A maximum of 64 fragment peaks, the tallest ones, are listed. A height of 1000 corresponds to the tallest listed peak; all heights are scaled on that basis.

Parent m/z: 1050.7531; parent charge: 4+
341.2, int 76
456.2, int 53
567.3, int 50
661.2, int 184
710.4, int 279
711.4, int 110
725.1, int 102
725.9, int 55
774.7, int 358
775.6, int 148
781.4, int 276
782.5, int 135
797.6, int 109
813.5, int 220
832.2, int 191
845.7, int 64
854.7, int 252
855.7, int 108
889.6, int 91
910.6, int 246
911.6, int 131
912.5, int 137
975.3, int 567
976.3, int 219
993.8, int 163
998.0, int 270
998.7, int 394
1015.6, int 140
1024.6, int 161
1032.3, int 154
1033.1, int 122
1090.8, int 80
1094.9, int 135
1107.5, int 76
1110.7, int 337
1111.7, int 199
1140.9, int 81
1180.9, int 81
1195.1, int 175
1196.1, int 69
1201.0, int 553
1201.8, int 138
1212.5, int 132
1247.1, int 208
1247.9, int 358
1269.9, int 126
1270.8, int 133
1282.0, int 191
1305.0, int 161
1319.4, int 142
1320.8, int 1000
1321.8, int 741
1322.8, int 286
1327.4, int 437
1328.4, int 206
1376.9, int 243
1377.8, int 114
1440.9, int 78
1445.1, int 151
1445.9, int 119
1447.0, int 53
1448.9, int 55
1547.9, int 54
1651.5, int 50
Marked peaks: 341.2 (b3-H2O); 456.2 (b4-NH3); 661.2 (y11²⁺ or b18³⁺); 710.4 (y5); 711.4 (y5+i); 725.1 (y12²⁺); 774.7 (y13²⁺); 781.4 (y6); 782.5 (y6+i); 797.6 (b14²⁺); 813.5 (b7); 832.2 (y14²⁺); 910.6 (y7); 911.6 (y7+i); 1015.6 (y27³⁺); 1110.7 (y9); 1111.7 (y9+i); 1140.9 (b31³⁺); 1201.0 (y32³⁺); 1212.5 (b22²⁺); 1247.1 (y22²⁺); 1269.9 (b23²⁺); 1320.8 (y11); 1321.8 (y11+i); 1327.4 (b24²⁺); 1376.9 (b25²⁺); 1440.9 (b26²⁺); 1448.9 (y12); 1547.9 (y13)
ID: NPFNKPN[+0.9840]IETGENHN[+0.9840]GQSISNENDVKPISIEAPQFYR
Confidence: doubtful, 20%
Lower-ranked matches: NPFN[+0.9840]KPNIETGENHN[+0.9840]GQSISNENDVKPISIEAPQFYR (doubtful, 10%); NPFNKPNIETGENHN[+0.9840]GQSISNEN[+0.9840]DVKPISIEAPQFYR (doubtful, 10%); NPFNKPN[+0.9840]IETGENHNGQSISNEN[+0.9840]DVKPISIEAPQFYR (doubtful, 5%)

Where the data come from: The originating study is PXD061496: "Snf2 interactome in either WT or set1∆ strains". The sample was taken from Saccharomyces cerevisiae. Sample conditions: material: Snf2-GFP affinity purification; extract: GFP nanobody pull-down, in-gel trypsin digest. Proteolysis: trypsin. Tandem mass spectra were obtained on Orbitrap Fusion. The fragment scans are low resolution (about ±0.5 m/z).